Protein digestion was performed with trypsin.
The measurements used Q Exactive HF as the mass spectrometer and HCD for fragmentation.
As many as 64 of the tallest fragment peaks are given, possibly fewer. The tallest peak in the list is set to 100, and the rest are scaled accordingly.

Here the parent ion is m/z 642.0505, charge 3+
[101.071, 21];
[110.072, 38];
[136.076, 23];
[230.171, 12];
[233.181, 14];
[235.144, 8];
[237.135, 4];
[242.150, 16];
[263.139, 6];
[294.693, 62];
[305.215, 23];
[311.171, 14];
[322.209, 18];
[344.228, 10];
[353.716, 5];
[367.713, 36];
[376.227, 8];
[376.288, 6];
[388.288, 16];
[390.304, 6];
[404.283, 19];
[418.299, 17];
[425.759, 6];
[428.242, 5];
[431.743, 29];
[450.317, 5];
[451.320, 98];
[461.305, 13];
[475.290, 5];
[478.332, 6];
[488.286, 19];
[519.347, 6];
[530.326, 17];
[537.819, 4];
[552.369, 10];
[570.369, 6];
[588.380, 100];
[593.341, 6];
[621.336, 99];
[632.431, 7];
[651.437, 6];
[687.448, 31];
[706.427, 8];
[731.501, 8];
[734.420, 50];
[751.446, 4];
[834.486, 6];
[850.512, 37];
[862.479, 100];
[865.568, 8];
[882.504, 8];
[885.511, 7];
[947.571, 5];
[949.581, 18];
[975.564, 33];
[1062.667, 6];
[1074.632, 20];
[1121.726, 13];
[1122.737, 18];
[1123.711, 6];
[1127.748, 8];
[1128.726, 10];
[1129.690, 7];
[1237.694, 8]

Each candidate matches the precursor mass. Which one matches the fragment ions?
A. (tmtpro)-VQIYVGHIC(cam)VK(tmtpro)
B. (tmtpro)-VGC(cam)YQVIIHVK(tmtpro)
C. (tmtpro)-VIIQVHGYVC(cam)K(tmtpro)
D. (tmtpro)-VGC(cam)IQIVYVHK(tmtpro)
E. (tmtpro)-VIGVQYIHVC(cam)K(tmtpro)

Candidate D. Looking at matched b and y ions, we get 2 for A, 7 for B, 2 for C, 18 for D and 2 for E.

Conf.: confident, 99%
Marked peaks:
451.320: y(1)
588.380: y(2)
294.693: y(2)++
687.448: y(3)
344.228: y(3)++
850.512: y(4)
425.759: y(4)++
949.581: y(5)
475.290: y(5)++
1062.667: y(6)
404.283: b(1)
461.305: b(2)
621.336: b(3)
734.420: b(4)
862.479: b(5)
975.564: b(6)
1074.632: b(7)
1237.694: b(8)
570.369: y(2)-H2O
376.288: a(1)
593.341: a(3)
706.427: a(4)
834.486: a(5)
947.571: a(6)
235.144: int. VY-CO
237.135: int. VH
242.150: int. IQ
263.139: int. VY
376.227: int. IVY
101.071: imm. Q
110.072: imm. H
136.076: imm. Y
305.215: tag ion